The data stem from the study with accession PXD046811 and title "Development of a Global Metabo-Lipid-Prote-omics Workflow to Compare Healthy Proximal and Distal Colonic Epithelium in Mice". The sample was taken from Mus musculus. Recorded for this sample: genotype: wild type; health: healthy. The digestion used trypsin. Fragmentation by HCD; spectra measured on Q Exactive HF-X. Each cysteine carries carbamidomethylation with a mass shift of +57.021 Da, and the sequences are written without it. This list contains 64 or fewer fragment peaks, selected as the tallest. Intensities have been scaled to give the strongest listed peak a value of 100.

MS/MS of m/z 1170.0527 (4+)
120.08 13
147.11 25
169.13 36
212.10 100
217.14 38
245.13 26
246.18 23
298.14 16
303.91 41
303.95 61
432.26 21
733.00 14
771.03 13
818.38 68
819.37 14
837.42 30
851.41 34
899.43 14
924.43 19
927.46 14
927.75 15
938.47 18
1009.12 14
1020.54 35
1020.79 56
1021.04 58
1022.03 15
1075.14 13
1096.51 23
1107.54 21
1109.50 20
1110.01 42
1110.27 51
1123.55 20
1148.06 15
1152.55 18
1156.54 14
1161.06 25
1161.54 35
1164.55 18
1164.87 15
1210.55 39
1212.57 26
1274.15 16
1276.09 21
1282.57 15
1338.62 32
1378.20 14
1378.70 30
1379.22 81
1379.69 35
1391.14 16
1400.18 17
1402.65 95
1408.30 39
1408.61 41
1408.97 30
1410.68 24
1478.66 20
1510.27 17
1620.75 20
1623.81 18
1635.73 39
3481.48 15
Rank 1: LMPNPLSCGADFFGFSHPTIHNLIQSCPEAQNCVNYQWVK, probability 90%
Mods: only the fixed ones
Elemental formula: C208H306N56O60S4
Precursor error: +6.8 ppm
Intensity explained: 27%
From protein: Transforming growth factor beta regulator 1 (Tbrg1, Q3UB74)
Residues: 277-316
Taxon: Mus musculus
Neutral mass: 4676.182 Da
Peak assignments: 818.38 is y13²⁺ | 1110.01 is y18-H2O²⁺ | 1210.55 is y9 | 1635.73 is y13 | 217.14 is a2 | 1338.62 is y10 | 837.42 is y6 | 1212.57 is b22-NH3²⁺ | 245.13 is b2 | 147.11 is y1 | 1096.51 is y8 | 246.18 is y2 | 432.26 is y3 | 1400.18 is y23²⁺ | 298.14 is int(PEA) | 1156.54 is b31³⁺ | 120.08 is immonium F